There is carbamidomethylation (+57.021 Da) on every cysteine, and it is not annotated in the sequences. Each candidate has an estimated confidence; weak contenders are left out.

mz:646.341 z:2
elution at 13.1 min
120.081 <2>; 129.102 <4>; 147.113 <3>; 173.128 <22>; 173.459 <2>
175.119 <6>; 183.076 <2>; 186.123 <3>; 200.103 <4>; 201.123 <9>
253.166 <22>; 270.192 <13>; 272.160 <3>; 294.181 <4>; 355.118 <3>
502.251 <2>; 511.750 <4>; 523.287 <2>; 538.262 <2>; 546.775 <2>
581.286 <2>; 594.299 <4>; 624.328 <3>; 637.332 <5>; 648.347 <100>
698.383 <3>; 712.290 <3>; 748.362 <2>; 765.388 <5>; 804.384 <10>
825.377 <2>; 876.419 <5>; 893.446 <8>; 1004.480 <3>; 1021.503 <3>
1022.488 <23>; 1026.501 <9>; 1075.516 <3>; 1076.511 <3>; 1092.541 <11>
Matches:
1. LRPTTEGNFTR (confidence 0.90)
Modified residues: none
Chemical formula: C55H90N18O18
Monoisotopic mass: 1290.6680 Da
Matched intensity: 27%
Backbone bonds with an ion: 3 of 10
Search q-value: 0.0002
Residues whose order the peaks leave open: L1-R2, P3-E6, G7-T10
Fragment matches:
- 120.081: imm. F
- 175.119: y1
- 253.166: b2-NH3
- 270.192: b2
- 511.750: y9 2+
- 581.286: y10-NH3 2+
- 594.299: y5
- 637.332: p-H2O 2+
- 698.383: b6
- 1004.480: y9-H2O
- 1022.488: y9
Likely also present: SIAQQQNTQFK, charge 2, m/z 646.83; its peaks: y1 147.113, b2 201.123, b3 272.160, y2 294.181, y4 523.287, y6 765.388, y7 893.446, y8 1021.503, y9 1092.541

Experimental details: Digest: trypsin. The fragmentation method was HCD, and the measurements were made on Orbitrap Fusion.